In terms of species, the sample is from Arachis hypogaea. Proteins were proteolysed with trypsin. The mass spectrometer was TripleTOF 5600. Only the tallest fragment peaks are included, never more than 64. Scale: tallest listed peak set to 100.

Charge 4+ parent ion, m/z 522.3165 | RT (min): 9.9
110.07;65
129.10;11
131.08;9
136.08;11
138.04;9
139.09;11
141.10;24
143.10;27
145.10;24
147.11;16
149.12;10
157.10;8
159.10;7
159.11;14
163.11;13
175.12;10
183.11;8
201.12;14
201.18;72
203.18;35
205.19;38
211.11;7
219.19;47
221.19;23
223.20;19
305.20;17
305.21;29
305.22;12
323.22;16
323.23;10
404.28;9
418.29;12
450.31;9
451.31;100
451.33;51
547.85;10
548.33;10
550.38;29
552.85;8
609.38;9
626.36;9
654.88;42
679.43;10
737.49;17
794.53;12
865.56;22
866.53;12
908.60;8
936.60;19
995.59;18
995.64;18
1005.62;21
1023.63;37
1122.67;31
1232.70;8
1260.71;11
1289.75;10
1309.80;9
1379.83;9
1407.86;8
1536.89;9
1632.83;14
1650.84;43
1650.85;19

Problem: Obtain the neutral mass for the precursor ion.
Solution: 2085.237 Da = 4 × (m/z − 1.00728).

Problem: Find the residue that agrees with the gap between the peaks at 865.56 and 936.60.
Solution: The spacing of 71.04 matches alanine (A), whose residue mass is 71.04.

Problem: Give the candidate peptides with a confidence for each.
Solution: (itraq8)-K(itraq8)GAASVEGVEVK(itraq8) (prob. 0.99)

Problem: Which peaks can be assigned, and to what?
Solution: 451.31 y1, 550.38 y2, 679.43 y3, 794.53 b2, 865.56 b3, 936.60 b4, 1023.63 b5, 626.36 b7^2, 654.88 b8^2, 1407.86 b9, 1536.89 b10, 1005.62 b5-18, 552.85 b6-18^2, 908.60 a4, 995.64 a5, 1379.83 a9

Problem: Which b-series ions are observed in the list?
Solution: b2, b3, b4, b5, b7, b8, b9 and b10.

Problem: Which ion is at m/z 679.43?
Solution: Peak at m/z 679.43, assigned y3: the last 3 residues (EVK), charge 1+.

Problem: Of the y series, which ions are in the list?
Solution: y1, y2 and y3.

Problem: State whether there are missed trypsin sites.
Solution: 1 left uncut: after K1.